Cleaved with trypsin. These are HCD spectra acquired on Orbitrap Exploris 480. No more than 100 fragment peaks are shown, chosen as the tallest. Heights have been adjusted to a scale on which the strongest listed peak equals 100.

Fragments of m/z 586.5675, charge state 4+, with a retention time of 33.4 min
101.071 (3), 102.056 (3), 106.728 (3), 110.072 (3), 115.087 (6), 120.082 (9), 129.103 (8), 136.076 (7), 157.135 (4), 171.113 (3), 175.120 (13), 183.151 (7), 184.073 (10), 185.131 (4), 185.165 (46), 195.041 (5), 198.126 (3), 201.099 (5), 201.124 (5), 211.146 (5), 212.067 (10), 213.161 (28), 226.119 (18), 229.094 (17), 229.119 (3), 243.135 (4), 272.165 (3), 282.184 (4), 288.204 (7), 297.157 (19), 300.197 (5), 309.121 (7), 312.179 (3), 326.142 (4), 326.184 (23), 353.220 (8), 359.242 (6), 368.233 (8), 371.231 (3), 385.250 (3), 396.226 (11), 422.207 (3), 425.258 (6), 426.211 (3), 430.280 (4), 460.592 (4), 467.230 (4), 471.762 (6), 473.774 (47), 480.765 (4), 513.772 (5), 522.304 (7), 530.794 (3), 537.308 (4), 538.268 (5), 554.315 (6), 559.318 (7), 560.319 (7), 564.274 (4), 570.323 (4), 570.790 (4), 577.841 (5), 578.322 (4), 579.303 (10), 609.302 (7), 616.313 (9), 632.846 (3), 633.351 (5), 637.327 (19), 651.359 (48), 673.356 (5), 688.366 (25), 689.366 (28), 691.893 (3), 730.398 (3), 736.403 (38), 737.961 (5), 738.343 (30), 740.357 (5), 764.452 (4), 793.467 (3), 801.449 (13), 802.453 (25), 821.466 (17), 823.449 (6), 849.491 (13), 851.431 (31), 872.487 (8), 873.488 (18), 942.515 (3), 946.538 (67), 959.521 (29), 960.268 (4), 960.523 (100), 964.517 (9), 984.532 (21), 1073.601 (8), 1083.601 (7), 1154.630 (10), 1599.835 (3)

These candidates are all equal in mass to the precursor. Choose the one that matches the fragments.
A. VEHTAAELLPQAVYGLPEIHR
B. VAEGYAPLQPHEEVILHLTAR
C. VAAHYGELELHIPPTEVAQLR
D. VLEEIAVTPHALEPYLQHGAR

VEHTAAELLPQAVYGLPEIHR, option A.

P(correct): 99%
Fragment annotation:
m/z 651.359: y5+
m/z 851.431: b8+
m/z 738.343: b7+
m/z 326.184: y5++
m/z 984.532: y8+
m/z 297.157: internal PQA
m/z 821.466: y7+
m/z 175.120: y1+
m/z 396.226: internal PQAV
m/z 1154.630: y10+
m/z 616.313: internal PQAVYG
m/z 964.517: b9+
m/z 609.302: b6+
m/z 136.076: Imm-Y
m/z 1083.601: y9+
m/z 425.258: y3+
m/z 554.315: y4+
m/z 538.268: b5+
m/z 201.124: a2+
m/z 633.351: y5-H2O+
m/z 467.230: b4+
m/z 460.592: y12+++
m/z 764.452: y6+
m/z 110.072: Imm-H
m/z 102.056: Imm-E
m/z 229.119: b2+
m/z 101.071: Imm-Q
m/z 632.846: y11-H2O++
m/z 312.179: y2+
m/z 426.211: b8++